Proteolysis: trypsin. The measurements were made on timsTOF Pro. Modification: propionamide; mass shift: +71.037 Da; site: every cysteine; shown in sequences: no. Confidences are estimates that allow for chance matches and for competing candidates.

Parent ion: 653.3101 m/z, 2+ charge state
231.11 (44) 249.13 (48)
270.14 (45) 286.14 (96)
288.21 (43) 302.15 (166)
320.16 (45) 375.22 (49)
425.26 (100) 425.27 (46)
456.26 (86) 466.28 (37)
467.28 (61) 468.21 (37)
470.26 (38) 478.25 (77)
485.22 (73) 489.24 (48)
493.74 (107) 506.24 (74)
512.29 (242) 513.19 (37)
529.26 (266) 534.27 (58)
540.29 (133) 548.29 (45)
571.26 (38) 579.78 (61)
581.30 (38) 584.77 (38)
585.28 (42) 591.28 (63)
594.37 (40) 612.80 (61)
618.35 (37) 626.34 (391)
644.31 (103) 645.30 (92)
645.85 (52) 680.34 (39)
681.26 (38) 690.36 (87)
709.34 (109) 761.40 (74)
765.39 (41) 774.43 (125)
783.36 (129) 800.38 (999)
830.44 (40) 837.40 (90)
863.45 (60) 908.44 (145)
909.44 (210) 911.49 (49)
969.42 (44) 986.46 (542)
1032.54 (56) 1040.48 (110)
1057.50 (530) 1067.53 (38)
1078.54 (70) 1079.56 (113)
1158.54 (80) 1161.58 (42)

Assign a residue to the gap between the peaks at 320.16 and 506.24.
The spacing of 186.08 matches tryptophan (W), whose residue mass is 186.08.

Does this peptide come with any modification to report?
None to report.

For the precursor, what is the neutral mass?
Neutral mass = 2 × (m/z − 1.00728) = 1304.606 Da.

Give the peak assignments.
288.21 -> y2 +LR, 425.26 -> y3 +H, 512.29 -> y4 +S, 626.34 -> y5 +N, 800.38 -> y6 +C, 986.46 -> y7 +W, 493.74 -> y7++, 1057.50 -> y8 +A, 529.26 -> y8++, 1158.54 -> y9 +T, 579.78 -> y9++, 320.16 -> b3 +FTA, 506.24 -> b4 +W, 783.36 -> y6-NH3, 969.42 -> y7-NH3, 485.22 -> y7-NH3++, 1040.48 -> y8-NH3, 571.26 -> y9-NH3++, 231.11 -> b2-H2O, 302.15 -> b3-H2O, 478.25 -> a4, 644.31 -> prec-H2O++, 513.19 -> internal CNSH

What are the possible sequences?
FTAWCNSHLR (99%)

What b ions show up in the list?
b3 and b4.